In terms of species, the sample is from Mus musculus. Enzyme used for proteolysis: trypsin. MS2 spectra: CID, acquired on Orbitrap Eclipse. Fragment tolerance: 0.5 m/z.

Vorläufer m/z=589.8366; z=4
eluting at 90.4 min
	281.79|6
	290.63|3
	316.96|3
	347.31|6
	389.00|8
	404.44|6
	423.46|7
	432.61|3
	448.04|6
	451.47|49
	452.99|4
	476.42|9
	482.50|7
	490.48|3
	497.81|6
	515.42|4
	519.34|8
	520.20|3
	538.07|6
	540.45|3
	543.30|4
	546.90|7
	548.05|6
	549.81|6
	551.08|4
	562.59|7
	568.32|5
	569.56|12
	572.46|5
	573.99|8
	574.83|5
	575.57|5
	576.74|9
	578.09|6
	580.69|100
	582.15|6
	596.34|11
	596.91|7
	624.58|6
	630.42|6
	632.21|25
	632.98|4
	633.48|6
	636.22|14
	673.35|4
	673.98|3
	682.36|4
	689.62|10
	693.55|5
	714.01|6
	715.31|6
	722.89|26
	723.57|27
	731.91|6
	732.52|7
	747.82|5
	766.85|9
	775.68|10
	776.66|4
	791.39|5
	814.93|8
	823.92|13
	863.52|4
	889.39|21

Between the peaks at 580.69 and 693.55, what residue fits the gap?
The spacing of 112.86 matches leucine or isoleucine (L/I), whose residue mass is 113.08.

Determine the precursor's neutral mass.
In daltons, 2355.317, from (m/z − 1.00728) × 4.

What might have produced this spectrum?
(+304.21)-TLLGSSDNVATVSNIEK(+304.21) - almost certain, 99%

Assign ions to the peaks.
580.69 [y2], 451.47 [y1], 632.21 [b10^2], 889.39 [b15^2], 596.34 [b9^2], 689.62 [b4], 775.68 [b13^2], 519.34 [b2], 693.55 [y3], 520.20 [b2 iso1]

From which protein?
Soluble lamin-associated protein of 75 kDa (Fam169a, Q5XG69), residues 519 to 535.

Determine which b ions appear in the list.
b2, b4, b9, b10, b13 and b15.